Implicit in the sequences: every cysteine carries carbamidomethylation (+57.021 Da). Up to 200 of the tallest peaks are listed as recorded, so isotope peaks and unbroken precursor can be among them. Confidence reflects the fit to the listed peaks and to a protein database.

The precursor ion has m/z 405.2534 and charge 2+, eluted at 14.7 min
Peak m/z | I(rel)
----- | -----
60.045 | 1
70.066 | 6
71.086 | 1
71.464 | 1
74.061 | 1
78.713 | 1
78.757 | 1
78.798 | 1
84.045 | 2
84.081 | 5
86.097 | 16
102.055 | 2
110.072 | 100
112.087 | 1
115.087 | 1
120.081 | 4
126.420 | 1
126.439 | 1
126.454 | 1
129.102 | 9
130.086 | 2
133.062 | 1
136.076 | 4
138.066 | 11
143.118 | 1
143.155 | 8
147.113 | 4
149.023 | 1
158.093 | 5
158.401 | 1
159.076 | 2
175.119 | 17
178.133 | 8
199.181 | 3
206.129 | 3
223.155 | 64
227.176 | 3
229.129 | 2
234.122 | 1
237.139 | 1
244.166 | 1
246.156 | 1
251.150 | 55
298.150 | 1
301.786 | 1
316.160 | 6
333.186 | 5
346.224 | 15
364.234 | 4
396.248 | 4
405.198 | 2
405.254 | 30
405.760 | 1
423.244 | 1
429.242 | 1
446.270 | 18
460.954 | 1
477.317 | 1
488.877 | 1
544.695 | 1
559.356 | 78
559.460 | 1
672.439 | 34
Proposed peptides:
- HLLLSAR - high
Formula: C36H64N12O9; Precursor error: +0.4 ppm; Matched intensity: 83%; Bonds covered: 6 of 6; Protein's organism: Sordaria macrospora; Measured neutral mass: 808.492 Da
Explained peaks:
  175.12 y1
  246.16 y2
  333.19 y3
  446.27 y4
  559.36 y5
  672.44 y6
  251.15 b2
  364.23 b3
  477.32 b4
  158.09 y1-NH3
  229.13 y2-NH3
  316.16 y3-NH3
  429.24 y4-NH3
  346.22 b3-H2O
  223.16 a2
  396.25 prec-H2O^2
  405.25 prec^2
  159.08 int. SA
  199.18 int. LL-CO
  227.18 int. LL
  60.05 imm S
  86.10 imm L/I
  110.07 imm H
  112.09 imm R-NH3

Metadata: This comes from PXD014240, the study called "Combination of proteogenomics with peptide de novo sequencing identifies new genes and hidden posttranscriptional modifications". The biological material was derived from Sordaria macrospora. Digest: trypsin.